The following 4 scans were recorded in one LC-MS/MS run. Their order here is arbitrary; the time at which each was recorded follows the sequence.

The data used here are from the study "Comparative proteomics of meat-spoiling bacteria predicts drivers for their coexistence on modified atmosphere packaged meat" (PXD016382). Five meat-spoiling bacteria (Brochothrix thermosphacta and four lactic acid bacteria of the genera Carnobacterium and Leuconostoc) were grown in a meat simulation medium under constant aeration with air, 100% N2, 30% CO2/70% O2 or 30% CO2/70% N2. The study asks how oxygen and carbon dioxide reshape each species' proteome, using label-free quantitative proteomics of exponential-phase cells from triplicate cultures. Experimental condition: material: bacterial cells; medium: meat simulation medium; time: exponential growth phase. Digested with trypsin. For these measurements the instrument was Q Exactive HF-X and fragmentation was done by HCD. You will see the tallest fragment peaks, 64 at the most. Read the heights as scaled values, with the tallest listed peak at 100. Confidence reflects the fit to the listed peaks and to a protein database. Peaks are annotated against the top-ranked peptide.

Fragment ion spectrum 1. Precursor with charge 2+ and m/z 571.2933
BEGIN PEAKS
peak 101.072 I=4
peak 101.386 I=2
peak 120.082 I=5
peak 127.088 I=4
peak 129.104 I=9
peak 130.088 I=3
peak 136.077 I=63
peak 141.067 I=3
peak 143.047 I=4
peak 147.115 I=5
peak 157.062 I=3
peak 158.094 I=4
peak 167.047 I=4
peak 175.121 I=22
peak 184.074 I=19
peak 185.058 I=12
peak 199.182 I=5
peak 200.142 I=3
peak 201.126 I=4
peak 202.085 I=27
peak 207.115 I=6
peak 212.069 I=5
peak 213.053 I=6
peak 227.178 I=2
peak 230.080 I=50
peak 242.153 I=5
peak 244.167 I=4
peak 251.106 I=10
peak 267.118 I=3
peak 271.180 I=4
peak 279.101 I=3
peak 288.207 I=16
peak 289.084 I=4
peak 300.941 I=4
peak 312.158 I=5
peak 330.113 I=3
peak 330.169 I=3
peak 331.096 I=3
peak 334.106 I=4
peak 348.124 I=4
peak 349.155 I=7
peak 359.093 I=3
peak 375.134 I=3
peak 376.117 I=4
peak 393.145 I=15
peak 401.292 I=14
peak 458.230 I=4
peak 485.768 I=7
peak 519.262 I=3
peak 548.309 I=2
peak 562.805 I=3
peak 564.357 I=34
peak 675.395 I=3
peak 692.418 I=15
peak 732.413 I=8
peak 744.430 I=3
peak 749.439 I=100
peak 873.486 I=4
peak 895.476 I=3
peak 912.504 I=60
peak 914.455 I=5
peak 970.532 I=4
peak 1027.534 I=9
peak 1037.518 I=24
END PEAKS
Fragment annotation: y1+ +R (175.12); y2+ +L (288.21); y3+ +L (401.29); y4+ +Y (564.36); y5+ +Q (692.42); y6+ +G (749.44); y7+ +Y (912.50); y8+ +D (1027.53); b2+ +ND (230.08); b3+ +Y (393.15); y1-NH3+ (158.09); y2-NH3+ (271.18); y5-NH3+ (675.40); y6-NH3+ (732.41); y7-NH3+ (895.48); b2-H2O+ (212.07); b2-NH3+ (213.05); b3-H2O+ (375.13); b3-NH3+ (376.12); a2+ (202.09); int. LL-CO (199.18); int. LL (227.18); int. DY-CO (251.11); int. DY (279.10); int. YGQ (349.16); Imm-Q (101.07); Imm-Y (136.08)
Top candidate: NDYGQYLLR, 0.99
RT: 45.5 min

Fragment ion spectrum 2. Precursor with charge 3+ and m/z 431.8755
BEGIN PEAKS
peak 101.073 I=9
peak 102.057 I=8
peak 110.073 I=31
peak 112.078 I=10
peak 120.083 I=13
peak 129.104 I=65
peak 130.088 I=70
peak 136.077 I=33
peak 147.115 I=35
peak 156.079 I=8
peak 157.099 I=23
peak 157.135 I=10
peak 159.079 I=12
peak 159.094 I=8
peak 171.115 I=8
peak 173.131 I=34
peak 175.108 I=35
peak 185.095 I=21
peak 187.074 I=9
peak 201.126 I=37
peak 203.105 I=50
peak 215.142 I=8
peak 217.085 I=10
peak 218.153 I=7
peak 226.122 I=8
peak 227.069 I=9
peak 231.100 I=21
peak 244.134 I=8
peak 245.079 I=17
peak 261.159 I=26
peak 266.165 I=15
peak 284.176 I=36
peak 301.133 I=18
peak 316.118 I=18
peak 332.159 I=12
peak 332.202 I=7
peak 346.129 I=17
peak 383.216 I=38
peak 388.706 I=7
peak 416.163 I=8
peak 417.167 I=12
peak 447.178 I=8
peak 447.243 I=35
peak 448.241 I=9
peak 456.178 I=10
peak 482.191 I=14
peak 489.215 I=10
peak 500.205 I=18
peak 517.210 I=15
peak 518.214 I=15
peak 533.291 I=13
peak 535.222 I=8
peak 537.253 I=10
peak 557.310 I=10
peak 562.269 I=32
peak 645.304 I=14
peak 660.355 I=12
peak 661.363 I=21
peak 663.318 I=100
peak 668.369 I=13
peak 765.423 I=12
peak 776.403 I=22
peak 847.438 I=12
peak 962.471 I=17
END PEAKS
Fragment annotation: y1+ +K (147.12); y2+ +H (284.18); y3+ +Y (447.24); y4+ +D (562.27); y5+ +T (663.32); y5++ (332.16); y6+ +I (776.40); y6++ (388.71); y7+ +A (847.44); y8+ +D (962.47); b2+ +TT (203.11); b4+ +ED (447.18); b5+ +A (518.21); y1-H2O+ (129.10); y1-NH3+ (130.09); y2-H2O+ (266.17); y5-H2O+ (645.30); y9-H2O++ (537.25); b2-H2O+ (185.10); b5-H2O+ (500.21); a2+ (175.11); int. DA-CO (159.08); int. DA (187.07); int. IT (215.14); int. TD (217.09); int. ED-H2O (227.07); int. TE (231.10); int. ED (245.08); int. YH (301.13); int. EDA (316.12); int. TED (346.13); int. DYH (416.16); int. TEDA (417.17); int. TDYH (517.21); Imm-E (102.06); Imm-H (110.07); Imm-Y (136.08)
Top candidate: TTEDAITDYHK, 0.99
RT: 30.1 min

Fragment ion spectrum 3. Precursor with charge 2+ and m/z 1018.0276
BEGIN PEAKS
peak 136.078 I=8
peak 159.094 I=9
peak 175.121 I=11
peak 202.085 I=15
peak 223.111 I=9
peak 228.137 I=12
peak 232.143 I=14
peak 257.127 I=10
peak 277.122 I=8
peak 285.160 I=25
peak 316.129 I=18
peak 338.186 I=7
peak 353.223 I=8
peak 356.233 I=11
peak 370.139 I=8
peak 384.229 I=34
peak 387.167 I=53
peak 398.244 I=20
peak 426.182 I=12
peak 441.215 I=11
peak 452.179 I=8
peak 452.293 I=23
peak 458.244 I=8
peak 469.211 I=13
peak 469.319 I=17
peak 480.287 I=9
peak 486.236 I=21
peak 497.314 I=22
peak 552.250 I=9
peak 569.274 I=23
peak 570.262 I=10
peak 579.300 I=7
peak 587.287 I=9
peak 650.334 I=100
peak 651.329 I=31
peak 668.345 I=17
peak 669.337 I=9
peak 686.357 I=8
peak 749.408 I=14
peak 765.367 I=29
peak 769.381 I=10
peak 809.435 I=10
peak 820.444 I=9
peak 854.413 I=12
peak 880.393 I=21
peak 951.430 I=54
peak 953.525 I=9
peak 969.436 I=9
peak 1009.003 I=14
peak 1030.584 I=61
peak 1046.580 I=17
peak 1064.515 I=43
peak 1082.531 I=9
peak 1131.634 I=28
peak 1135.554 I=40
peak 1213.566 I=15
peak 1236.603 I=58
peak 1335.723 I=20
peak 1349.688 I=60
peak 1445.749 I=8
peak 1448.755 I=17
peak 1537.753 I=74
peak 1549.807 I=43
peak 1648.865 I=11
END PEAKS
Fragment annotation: y1+ +R (175.12); y2+ +G (232.14); y6+ (650.33); y7+ +D (765.37); y8+ +D (880.39); y9+ +A (951.43); y10+ +I (1064.52); y11+ +A (1135.55); y12+ +T (1236.60); y13+ +L (1349.69); y14+ +V (1448.76); y15+ +T (1549.81); y16+ +V (1648.87); b2+ +SN (202.09); b3+ +N (316.13); b4+ +A (387.17); b5+ +V (486.24); b6+ +T (587.29); b7+ +V (686.36); b4-NH3+ (370.14); b5-NH3+ (469.21); b6-H2O+ (569.27); b6-NH3+ (570.26); b7-H2O+ (668.35); b10-H2O+ (953.53); a5+ (458.24); int. NAV (285.16); Imm-Y (136.08)
Top candidate: SNNAVTVLTAIADDPTGYGR, 0.90
RT: 58.4 min

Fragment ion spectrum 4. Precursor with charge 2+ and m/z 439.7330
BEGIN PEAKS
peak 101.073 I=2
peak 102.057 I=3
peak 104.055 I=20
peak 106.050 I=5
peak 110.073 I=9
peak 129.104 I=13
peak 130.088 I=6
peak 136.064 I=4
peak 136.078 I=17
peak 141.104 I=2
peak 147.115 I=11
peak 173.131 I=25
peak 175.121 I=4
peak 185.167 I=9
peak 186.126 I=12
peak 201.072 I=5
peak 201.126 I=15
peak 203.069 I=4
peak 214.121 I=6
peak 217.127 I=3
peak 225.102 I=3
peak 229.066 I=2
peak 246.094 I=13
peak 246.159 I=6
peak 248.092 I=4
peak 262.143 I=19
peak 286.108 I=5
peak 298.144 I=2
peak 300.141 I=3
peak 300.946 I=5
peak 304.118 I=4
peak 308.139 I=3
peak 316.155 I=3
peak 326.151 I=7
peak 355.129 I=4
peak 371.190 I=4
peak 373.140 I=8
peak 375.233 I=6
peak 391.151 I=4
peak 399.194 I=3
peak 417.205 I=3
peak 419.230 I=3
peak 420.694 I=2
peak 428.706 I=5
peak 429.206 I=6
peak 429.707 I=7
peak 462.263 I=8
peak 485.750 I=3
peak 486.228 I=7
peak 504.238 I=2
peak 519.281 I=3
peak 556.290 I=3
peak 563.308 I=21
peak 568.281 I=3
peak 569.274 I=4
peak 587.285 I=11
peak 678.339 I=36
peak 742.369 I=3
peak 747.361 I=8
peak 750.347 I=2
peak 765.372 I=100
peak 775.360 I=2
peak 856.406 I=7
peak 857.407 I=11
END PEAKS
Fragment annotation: y1+ +K (147.12); y2+ +D (262.14); y3+ +I (375.23); y4+ +S (462.26); y5+ +T (563.31); y6+ +D (678.34); y7+ +S (765.37); b2+ +IS (201.13); b3+ +D (316.16); b4+ +T (417.21); b5+ +S (504.24); y1-H2O+ (129.10); y1-NH3+ (130.09); y7-H2O+ (747.36); b3-H2O+ (298.14); b4-H2O+ (399.19); b5-H2O+ (486.23); a2+ (173.13); int. SD (203.07); int. SDT-H2O (286.11); int. SDT (304.12); int. SDTS (391.15)
Top candidate: ISDTSIDK, 0.99
RT: 28.0 min